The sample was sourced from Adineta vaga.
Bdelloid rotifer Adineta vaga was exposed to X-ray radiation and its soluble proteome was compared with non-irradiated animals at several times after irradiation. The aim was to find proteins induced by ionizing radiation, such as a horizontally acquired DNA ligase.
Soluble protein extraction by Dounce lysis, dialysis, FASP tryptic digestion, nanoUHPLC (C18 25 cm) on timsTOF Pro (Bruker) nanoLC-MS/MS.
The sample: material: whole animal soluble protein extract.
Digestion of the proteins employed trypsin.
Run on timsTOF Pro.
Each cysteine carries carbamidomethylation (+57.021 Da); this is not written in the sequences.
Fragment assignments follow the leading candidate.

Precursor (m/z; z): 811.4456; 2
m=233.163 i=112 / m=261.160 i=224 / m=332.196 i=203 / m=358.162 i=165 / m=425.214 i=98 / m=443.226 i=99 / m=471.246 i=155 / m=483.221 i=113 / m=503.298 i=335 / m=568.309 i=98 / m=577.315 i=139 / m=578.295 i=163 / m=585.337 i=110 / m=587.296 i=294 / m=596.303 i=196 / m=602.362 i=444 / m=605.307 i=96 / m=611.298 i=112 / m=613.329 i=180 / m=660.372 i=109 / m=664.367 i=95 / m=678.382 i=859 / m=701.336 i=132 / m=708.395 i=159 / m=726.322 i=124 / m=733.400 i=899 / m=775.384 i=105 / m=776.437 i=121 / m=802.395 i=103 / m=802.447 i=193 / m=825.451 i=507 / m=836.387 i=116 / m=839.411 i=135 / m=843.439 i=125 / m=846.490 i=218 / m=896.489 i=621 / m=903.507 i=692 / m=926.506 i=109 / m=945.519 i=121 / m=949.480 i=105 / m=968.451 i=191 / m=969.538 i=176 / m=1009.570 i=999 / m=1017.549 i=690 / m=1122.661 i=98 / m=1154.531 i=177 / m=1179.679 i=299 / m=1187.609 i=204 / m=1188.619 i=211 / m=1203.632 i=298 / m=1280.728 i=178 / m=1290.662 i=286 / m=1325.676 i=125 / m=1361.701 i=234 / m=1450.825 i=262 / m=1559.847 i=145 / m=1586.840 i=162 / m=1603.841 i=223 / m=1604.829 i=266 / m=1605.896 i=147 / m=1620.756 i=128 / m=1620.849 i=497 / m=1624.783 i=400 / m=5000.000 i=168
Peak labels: int(LAF) (332.20), b5-H2O (425.21), b5 (443.23), b6-NH3 (483.22), a7 (585.34), b7-NH3 (596.30), b7 (613.33), y6-H2O (660.37), y6 (678.38), p-H2O++ (802.45), y7 (825.45), y8 (896.49), b10-H2O (926.51), y9 (1009.57), y10 (1122.66), y11 (1179.68), b12-NH3 (1187.61), b12-NH3 isotope (1188.62), y12 (1280.73), y14 (1450.83)
Top candidate: GNIGTGILAFPYALSK (probable, 90%)
Elemental formula: C76H120N18O21 | Monoisotopic mass: 1620.8875 Da | Mass error: -6.7 ppm | Cleavages seen: 8 of 15 | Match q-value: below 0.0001 | Neutral mass: 1620.877 Da | Order not shown by the fragments: G1-N2, I3-G4, P11-K16